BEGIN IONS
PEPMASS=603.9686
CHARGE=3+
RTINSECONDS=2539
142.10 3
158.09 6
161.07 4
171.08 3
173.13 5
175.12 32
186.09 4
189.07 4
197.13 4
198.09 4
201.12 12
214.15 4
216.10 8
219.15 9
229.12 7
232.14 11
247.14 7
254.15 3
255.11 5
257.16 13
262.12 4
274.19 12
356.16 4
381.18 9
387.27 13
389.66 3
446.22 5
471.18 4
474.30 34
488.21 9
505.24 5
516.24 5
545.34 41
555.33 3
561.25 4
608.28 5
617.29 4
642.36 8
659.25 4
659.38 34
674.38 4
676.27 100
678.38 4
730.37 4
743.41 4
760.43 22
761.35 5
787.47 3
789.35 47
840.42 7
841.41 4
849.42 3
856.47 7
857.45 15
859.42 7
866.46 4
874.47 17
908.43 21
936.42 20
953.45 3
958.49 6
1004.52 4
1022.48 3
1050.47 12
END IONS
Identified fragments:
ion	m/z
y1-NH3	158.09
a2	161.07
SI-CO internal	173.13
y1	175.12
NA internal	186.09
b2	189.07
NT-H2O internal	198.09
SI internal	201.12
NT internal	216.10
DL internal	229.12
y2-NH3	257.16
a3	262.12
y2	274.19
y3	387.27
b4	446.22
y4	474.30
TRDD internal	488.21
y5	545.34
b5	561.25
y6-NH3	642.36
y6	659.38
b6	676.27
y7-NH3	743.41
y7	760.43
b7	789.35
y8-H2O	856.47
y8-NH3	857.45
y8	874.47
a8	908.43
b8	936.42
y9-NH3	1004.52
b9	1050.47
Candidates:
  GMTRDDLFNTNASIVR, probability 0.99
Mods: none
Molecular formula: C75H124N24O26S
Intensity explained: 78%
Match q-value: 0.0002
Precursor neutral mass: 1808.884 Da
Cleavage: one end was not made by the enzyme

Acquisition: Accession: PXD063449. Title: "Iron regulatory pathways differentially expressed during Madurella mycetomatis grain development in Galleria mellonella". The analysed material came from Madurella mycetomatis. Enzyme used for proteolysis: trypsin. Data were collected with HCD fragmentation on Q Exactive.